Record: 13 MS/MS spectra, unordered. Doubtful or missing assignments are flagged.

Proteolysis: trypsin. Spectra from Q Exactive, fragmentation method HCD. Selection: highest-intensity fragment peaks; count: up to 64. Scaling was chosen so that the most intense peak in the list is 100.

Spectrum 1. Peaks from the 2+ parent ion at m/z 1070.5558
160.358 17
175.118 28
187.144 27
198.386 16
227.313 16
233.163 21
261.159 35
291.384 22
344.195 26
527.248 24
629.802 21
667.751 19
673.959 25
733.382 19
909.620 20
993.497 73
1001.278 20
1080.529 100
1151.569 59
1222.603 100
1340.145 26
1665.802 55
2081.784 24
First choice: LFTLSDQLAASPYLSTQER (confidence 0.90)
Modified residues: none; Backbone bonds with an ion: 8 of 18; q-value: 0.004; Residues whose order the peaks leave open: L1-F2, T3-L4, S5-L8, P12-Y13, L14-E18
Ion assignments:
  175.118 y1
  233.163 a2
  261.159 b2
  344.195 b3-H2O
  733.382 y6
  993.497 y8
  1080.529 y9
  1151.569 y10
  1222.603 y11
  1665.802 y15

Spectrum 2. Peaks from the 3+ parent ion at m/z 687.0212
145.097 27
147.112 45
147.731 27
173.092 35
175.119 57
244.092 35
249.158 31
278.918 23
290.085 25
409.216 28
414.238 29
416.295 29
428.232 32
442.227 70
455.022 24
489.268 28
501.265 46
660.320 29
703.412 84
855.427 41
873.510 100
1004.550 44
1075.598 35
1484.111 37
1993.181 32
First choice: TAEKAPDAAEAMGITADRLK (confidence 0.90)
Modified residues: none; Backbone bonds with an ion: 9 of 19; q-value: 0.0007; Residues whose order the peaks leave open: T1-A2, E3-A5, P6-A9, G13-I14, T15-D17, R18-L19
Ion assignments:
  145.097 a2
  147.112 y1
  173.092 b2
  416.295 y3
  501.265 b5
  703.412 y6
  855.427 b9
  873.510 y8
  1004.550 y9
  1075.598 y10

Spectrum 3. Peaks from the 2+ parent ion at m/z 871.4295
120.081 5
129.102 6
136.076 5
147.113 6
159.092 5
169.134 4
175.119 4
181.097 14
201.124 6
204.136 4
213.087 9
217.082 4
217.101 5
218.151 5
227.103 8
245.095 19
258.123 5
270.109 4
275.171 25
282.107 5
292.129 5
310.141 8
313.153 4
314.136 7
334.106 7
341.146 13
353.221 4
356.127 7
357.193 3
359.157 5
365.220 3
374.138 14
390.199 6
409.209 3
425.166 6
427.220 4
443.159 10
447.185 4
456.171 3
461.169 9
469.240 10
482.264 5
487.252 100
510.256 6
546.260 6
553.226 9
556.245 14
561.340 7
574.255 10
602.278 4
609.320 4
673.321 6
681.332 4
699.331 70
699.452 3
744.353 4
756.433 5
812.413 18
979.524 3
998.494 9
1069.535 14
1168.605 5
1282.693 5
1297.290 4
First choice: M(ox)PESLVAWLPDPDGAK (confidence 0.99)
Modified residues: oxidation on M1; Backbone bonds with an ion: 14 of 15; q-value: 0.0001; Residues whose order the peaks leave open: M1-P2
Ion assignments:
  129.102 y1-H2O
  147.113 y1
  159.092 imm(W)
  181.097 b2-CH4SO
  201.124 y2-NH3
  213.087 internal-PD
  217.082 internal-ES
  217.101 a2
  218.151 y2
  227.103 internal-PE
  245.095 b2
  258.123 internal-AW
  270.109 internal-PDG
  275.171 y3
  310.141 b3-CH4SO
  314.136 internal-PES
  341.146 internal-PDGA
  356.127 b3-H2O
  357.193 internal-VAW
  374.138 b3
  390.199 y4
  425.166 internal-PDPD
  427.220 internal-PESL
  443.159 b4-H2O
  461.169 b4
  469.240 y5-H2O
  487.252 y5
  510.256 b5-CH4SO
  546.260 a5
  553.226 internal-PDPDGA
  556.245 b5-H2O
  574.255 b5
  602.278 y6
  609.320 b6-CH4SO
  673.321 b6
  699.331 y7
  744.353 b7
  812.413 y8
  979.524 b9-CH4SO
  998.494 y9
  1069.535 y10
  1168.605 y11

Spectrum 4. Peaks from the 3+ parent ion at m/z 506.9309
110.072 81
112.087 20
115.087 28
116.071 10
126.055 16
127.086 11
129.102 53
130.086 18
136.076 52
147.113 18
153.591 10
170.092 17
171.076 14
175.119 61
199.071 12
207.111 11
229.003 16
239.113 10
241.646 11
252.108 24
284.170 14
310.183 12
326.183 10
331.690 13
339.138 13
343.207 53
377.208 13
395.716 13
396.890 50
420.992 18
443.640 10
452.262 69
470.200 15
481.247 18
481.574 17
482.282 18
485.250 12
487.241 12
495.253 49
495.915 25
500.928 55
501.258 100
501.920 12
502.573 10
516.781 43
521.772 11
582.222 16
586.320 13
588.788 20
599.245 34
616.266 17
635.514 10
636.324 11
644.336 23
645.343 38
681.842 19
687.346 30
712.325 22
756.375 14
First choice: QSDREIQYRPAR (confidence 0.99)
Modified residues: none; Backbone bonds with an ion: 7 of 11; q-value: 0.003; Residues whose order the peaks leave open: Q1-D3, Y8-R9, P10-A11
Ion assignments:
  112.087 imm(R-NH3)
  136.076 imm(Y)
  175.119 y1
  199.071 b2-NH3
  241.646 y4-NH3++
  326.183 y3-NH3
  331.690 y5++
  343.207 y3
  395.716 y6++
  396.890 y9+++
  452.262 y7++
  470.200 b4-NH3
  482.282 y4-NH3
  500.928 precursor-H2O+++
  501.258 precursor-NH3+++
  516.781 y8++
  586.320 y9-NH3++
  588.788 b9++
  599.245 b5-NH3
  616.266 b5
  645.343 y5-NH3
  687.346 y11-NH3++
  712.325 b6-NH3

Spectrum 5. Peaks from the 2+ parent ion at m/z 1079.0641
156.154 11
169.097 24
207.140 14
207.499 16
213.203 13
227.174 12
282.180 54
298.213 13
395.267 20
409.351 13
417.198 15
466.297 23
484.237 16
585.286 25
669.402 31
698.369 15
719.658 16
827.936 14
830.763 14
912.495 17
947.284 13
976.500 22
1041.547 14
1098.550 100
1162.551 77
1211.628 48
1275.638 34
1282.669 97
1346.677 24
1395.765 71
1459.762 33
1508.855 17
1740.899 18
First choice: LTDSPAILAIGEQDLGLQM(ox)R (confidence 0.90)
Modified residues: oxidation on M19; Backbone bonds with an ion: 7 of 19; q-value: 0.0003; Residues whose order the peaks leave open: L1-S4, P5-A6, G11-E12, Q13-R20
Ion assignments:
  282.180 internal-PAI
  298.213 internal-AIL
  395.267 internal-PAIL
  417.198 b4
  585.286 b6
  669.402 y6-CH4SO
  698.369 b7
  912.495 y8-CH4SO
  976.500 y8
  1098.550 y10-CH4SO
  1162.551 y10
  1275.638 y11
  1282.669 y12-CH4SO
  1346.677 y12
  1395.765 y13-CH4SO
  1459.762 y13

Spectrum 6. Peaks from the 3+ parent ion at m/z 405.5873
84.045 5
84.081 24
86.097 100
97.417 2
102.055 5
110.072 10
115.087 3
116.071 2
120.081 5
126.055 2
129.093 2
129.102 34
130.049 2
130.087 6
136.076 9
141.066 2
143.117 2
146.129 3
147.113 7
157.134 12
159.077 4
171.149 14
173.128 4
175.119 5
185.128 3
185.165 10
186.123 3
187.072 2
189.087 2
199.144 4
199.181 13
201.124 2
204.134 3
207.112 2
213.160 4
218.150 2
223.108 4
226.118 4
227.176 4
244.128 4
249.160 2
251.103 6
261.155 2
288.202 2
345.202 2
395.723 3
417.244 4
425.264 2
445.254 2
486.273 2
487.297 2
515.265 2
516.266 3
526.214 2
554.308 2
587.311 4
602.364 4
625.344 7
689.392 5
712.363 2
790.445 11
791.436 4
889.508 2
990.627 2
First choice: ILVVTSGKGGVGK (confidence 0.98)
Modified residues: none; Backbone bonds with an ion: 8 of 12; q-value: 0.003; Residues whose order the peaks leave open: G7-K8, G9-V11
Ion assignments:
  84.081 imm(K-NH3)
  86.097 imm(L/I)
  129.102 y1-H2O
  130.087 y1-NH3
  147.113 y1
  171.149 internal-VV-CO
  173.128 internal-VT-CO
  185.165 internal-LV-CO
  186.123 y2-H2O
  189.087 internal-TS
  199.144 internal-VV
  199.181 a2
  201.124 internal-VT
  204.134 y2
  213.160 internal-LV
  227.176 b2
  345.202 y8++
  395.723 y9++
  417.244 y5
  445.254 y10++
  486.273 y11-NH3++
  602.364 y7
  689.392 y8
  790.445 y9
  889.508 y10

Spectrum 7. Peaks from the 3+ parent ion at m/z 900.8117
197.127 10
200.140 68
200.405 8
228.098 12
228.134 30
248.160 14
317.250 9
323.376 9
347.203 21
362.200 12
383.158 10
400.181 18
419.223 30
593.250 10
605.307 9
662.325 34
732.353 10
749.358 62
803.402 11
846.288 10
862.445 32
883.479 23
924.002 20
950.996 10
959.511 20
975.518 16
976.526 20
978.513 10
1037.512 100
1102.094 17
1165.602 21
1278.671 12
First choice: NIGDVGNLANNVLQLKPHNAGVDTAR (confidence 0.90)
Modified residues: none; Backbone bonds with an ion: 9 of 25; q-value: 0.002; Residues whose order the peaks leave open: N1-I2, G3-D4, V5-L8, N10-Q14, P17-H18, N19-D23, T24-R26
Ion assignments:
  200.140 a2
  228.134 b2
  347.203 y3
  383.158 b4-NH3
  400.181 b4
  803.402 y8
  924.002 y17++
  950.996 y18-NH3++
  959.511 y18++
  1037.512 y10
  1165.602 y11
  1278.671 y12

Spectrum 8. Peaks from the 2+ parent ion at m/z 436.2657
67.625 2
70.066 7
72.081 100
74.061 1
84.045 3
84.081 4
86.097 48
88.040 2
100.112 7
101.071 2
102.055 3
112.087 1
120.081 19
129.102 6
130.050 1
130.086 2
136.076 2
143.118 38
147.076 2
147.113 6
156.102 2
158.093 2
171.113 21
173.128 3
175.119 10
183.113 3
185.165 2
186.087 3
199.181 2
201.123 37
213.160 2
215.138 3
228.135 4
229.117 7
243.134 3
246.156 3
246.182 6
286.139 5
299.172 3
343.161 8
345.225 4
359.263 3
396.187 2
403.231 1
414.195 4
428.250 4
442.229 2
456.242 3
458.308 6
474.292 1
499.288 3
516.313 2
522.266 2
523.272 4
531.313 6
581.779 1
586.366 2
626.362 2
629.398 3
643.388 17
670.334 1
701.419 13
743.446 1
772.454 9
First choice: VIQGDVLK (confidence 0.75); else LQVGDIVK (confidence 0.05)
Ion assignments for the leading candidate:
  72.081 imm(V)
  84.045 imm(Q-NH3)
  84.081 imm(K-NH3)
  86.097 imm(L/I)
  88.040 imm(D)
  101.071 imm(Q)
  129.102 y1-H2O
  130.086 y1-NH3
  147.113 y1
  185.165 a2
  213.160 b2
  299.172 internal-IQG
  359.263 y3
  414.195 internal-IQGD
  474.292 y4
  531.313 y5
  772.454 y7

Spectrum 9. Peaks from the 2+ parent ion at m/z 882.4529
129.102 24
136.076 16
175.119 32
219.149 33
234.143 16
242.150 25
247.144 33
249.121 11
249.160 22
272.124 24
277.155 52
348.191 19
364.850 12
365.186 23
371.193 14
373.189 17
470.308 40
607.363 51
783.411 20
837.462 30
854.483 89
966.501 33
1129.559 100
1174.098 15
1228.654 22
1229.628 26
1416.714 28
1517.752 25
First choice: VFTSTVYETEHPVVR (confidence 0.99)
Modified residues: none; Backbone bonds with an ion: 8 of 14; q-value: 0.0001; Residues whose order the peaks leave open: V1-F2, S4-V6, T9-E10, P12-V14
Ion assignments:
  136.076 imm(Y)
  175.119 y1
  219.149 a2
  247.144 b2
  249.121 internal-FT
  348.191 b3
  470.308 y4
  607.363 y5
  837.462 y7
  966.501 y8
  1129.559 y9
  1416.714 y12
  1517.752 y13

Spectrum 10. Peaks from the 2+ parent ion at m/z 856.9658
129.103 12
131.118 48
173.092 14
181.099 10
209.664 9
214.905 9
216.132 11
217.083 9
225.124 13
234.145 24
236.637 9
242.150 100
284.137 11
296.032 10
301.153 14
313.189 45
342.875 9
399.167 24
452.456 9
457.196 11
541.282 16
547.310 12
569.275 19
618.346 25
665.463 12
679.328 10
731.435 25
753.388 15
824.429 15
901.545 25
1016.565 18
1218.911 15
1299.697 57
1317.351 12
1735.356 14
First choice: LQATPWDGILAALESK (confidence 0.99)
Modified residues: none; Backbone bonds with an ion: 9 of 15; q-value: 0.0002; Residues whose order the peaks leave open: L1-Q2, P5-W6, G8-I9, A12-E14, S15-K16
Ion assignments:
  129.103 y1-H2O
  173.092 internal-AT
  216.132 y2-H2O
  217.083 internal-ES
  225.124 b2-NH3
  234.145 y2
  242.150 b2
  301.153 internal-QAT
  313.189 b3
  399.167 internal-PWD
  547.310 y5
  569.275 internal-PWDGI
  618.346 y6
  731.435 y7
  901.545 y9
  1016.565 y10
  1299.697 y12

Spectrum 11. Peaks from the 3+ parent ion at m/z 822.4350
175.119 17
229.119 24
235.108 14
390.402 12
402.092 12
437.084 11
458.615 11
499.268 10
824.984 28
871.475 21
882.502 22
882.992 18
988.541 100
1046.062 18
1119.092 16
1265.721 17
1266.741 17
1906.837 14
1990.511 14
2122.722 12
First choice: IDFNPDDNIRPLLAGQGLNQVR (confidence 0.90)
Modified residues: none; Backbone bonds with an ion: 7 of 21; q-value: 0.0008; Residues whose order the peaks leave open: I1-D2, F3-N4, P5-D6, N8-R10, P11-A14, G15-V21
Ion assignments:
  175.119 y1
  229.119 b2
  499.268 y4-NH3
  824.984 y15++
  871.475 y8
  882.502 y16++
  988.541 y18++
  1119.092 y20++
  1265.721 y12

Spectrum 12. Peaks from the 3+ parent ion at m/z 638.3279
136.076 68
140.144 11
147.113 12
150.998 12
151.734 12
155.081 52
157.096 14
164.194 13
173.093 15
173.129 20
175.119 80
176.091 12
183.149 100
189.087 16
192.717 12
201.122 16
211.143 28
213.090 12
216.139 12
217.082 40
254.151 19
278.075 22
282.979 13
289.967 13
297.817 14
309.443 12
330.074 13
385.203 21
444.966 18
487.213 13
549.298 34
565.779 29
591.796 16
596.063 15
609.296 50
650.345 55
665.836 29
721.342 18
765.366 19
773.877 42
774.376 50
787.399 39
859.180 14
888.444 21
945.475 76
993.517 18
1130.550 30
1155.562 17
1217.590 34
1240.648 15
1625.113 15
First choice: VGPLSELSGQGTHTTTTAR (confidence 0.99)
Modified residues: none; Backbone bonds with an ion: 12 of 18; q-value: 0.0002; Residues whose order the peaks leave open: V1-G2, S5-E6, G9-Q10, T15-A18
Ion assignments:
  155.081 internal-GP
  157.096 b2
  173.093 internal-TA
  173.129 internal-LS-CO
  175.119 y1
  183.149 internal-PL-CO
  189.087 internal-SE-CO
  201.122 internal-LS
  211.143 internal-PL
  217.082 internal-SE
  254.151 b3
  385.203 y7-H2O++
  549.298 y5
  565.779 y11++
  609.296 y12++
  650.345 y6
  665.836 y13++
  721.342 y14-H2O++
  765.366 y15-NH3++
  773.877 y15++
  774.376 y15++ 13C
  787.399 y7
  888.444 y8
  945.475 y9
  1130.550 y11
  1217.590 y12

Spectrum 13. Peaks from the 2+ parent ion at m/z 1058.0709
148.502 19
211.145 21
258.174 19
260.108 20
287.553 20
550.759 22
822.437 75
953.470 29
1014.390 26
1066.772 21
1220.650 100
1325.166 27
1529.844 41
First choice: AMGVNIPIVPGIMPITNYSK (confidence 0.90)
Modified residues: none; Backbone bonds with an ion: 5 of 19; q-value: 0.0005; Residues whose order the peaks leave open: A1-G3, V4-I6, P7-V9, P10-I12, P14-K20
Ion assignments:
  211.145 internal-IP
  260.108 b3
  822.437 y7
  953.470 y8
  1220.650 y11
  1529.844 y14